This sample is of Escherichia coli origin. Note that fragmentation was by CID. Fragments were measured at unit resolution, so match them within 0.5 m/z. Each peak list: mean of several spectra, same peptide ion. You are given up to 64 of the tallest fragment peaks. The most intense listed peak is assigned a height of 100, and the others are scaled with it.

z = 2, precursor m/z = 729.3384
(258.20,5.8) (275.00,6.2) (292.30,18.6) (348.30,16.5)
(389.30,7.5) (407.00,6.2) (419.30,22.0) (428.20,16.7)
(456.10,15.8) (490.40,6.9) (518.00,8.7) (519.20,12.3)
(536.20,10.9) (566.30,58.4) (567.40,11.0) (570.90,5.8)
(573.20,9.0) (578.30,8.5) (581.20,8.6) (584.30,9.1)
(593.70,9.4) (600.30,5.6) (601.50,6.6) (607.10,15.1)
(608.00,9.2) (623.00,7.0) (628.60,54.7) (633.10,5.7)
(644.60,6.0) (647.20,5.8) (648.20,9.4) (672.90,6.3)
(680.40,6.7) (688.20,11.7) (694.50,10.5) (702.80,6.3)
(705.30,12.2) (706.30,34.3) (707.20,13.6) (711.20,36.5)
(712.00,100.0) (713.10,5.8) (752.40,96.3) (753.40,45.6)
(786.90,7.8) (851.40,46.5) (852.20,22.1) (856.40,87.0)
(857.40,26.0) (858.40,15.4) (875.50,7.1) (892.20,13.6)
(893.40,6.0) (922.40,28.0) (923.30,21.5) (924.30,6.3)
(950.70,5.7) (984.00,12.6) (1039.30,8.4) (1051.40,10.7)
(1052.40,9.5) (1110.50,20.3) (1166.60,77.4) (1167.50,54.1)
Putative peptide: YQDEAVWFAGGSK
Certainty: confident, 99%
Matched intensity: 43%; Order taken from the database: Y1-Q2, G10-K13
Peak assignments: 752.40 [y7], 1166.60 [y11], 566.30 [y6], 851.40 [y8], 753.40 [y7 isotope], 706.30 [b6], 922.40 [y9], 419.30 [y5], 1110.50 [b9], 348.30 [y4], 607.10 [b5], 707.20 [b6 isotope], 519.20 [b4-NH3], 688.20 [b6-H2O], 567.40 [y6 isotope], 536.20 [b4], 1051.40 [y10], 389.30 [b3-H2O], 875.50 [b7-NH3]